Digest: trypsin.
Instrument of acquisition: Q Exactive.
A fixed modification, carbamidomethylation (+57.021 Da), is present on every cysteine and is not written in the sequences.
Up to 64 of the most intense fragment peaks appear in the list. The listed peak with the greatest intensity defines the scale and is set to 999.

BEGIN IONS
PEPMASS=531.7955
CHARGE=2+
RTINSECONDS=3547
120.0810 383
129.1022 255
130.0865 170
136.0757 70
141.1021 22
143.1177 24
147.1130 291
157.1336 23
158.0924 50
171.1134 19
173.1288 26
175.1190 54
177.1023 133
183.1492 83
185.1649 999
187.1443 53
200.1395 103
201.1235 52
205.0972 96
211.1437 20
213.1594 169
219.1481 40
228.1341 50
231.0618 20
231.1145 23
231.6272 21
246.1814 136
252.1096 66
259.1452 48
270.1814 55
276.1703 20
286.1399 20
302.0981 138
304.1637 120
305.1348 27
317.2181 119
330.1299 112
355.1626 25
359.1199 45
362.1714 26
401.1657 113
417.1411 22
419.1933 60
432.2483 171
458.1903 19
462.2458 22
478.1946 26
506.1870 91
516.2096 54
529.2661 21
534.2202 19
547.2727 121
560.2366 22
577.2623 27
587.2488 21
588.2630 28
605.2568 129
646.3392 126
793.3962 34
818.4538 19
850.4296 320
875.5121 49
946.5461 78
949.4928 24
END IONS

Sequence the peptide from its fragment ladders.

The precursor m/z of 531.7955 at charge 2+ translates to a neutral mass of 1061.576 Da.

y series, reading in from the C-terminus, initial value water plus a proton (19.018):
y1 147.1130: +128.0952 = K
y2 246.1814: +99.0684 = V
y3 317.2181: +71.0367 = A
y4 432.2483: +115.0302 = D
y5 547.2727: +115.0244 = D
y6 646.3392: +99.0665 = V
y8 850.4296: +204.0904 = a gap that may be F + G (this step gives no order)
y9 949.4928: +99.0632 = V
Gap from the last y ion to MH+: 113.09 = L/I

Stepping through the b ions from the N-terminus, beginning from a proton (1.007):
b2 213.1594: +212.1521 = a gap that may be L/I + V (this step gives no order)
b3 270.1814: +57.0220 = G

From b 270.1814, y 646.3392 and the neutral mass: 147.07 = F

We match the spectrum to LVGFVDDAVK, calculated mass 1061.576 Da. The ladders do not distinguish L from I.

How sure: 99%
Annotated peaks: [(120.0810, "imm(F)"), (129.1022, "y1-H2O+"), (130.0865, "y1-NH3+"), (143.1177, "int. AV-CO"), (147.1130, "y1+"), (171.1134, "int. AV"), (177.1023, "int. GF-CO"), (185.1649, "a2+"), (205.0972, "int. GF"), (213.1594, "b2+"), (231.0618, "int. DD"), (246.1814, "y2+"), (270.1814, "b3+"), (286.1399, "int. DAV"), (302.0981, "int. DDA"), (304.1637, "int. VGF"), (317.2181, "y3+"), (330.1299, "int. VDD"), (362.1714, "int. FVD"), (401.1657, "int. VDDA"), (419.1933, "int. GFVD"), (432.2483, "y4+"), (529.2661, "y5-H2O+"), (547.2727, "y5+"), (646.3392, "y6+"), (850.4296, "y8+"), (949.4928, "y9+")]